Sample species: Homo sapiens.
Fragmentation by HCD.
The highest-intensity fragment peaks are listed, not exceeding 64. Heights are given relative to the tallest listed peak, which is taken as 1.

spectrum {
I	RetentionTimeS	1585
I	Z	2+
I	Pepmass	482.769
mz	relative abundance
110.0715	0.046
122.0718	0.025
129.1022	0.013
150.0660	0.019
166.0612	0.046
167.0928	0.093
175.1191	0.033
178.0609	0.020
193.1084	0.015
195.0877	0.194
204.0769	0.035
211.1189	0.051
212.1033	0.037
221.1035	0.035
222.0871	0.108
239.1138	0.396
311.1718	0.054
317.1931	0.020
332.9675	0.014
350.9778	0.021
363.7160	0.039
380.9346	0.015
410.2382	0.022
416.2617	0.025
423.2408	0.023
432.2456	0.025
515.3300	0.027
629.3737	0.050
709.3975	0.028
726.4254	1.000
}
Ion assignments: [(175.1191, "y1"), (317.1931, "y3"), (416.2617, "y4"), (515.3300, "y5"), (629.3737, "y6"), (726.4254, "y7"), (363.7160, "y7++"), (432.2456, "y8++"), (239.1138, "b2"), (709.3975, "y7-NH3"), (221.1035, "b2-H2O"), (211.1189, "a2"), (212.1033, "int. PN"), (311.1718, "int. PNV"), (410.2382, "int. PNVV"), (110.0715, "Imm-H")]
Call: THPNVVAAR
Posterior probability: 99%
Lower-ranked matches: none
Modifications: none; Molecular formula: C41H69N15O12; Theoretical neutral mass: 963.5250 Da; Organism: Homo sapiens; Measured neutral mass: 963.523 Da; Order taken from the database: none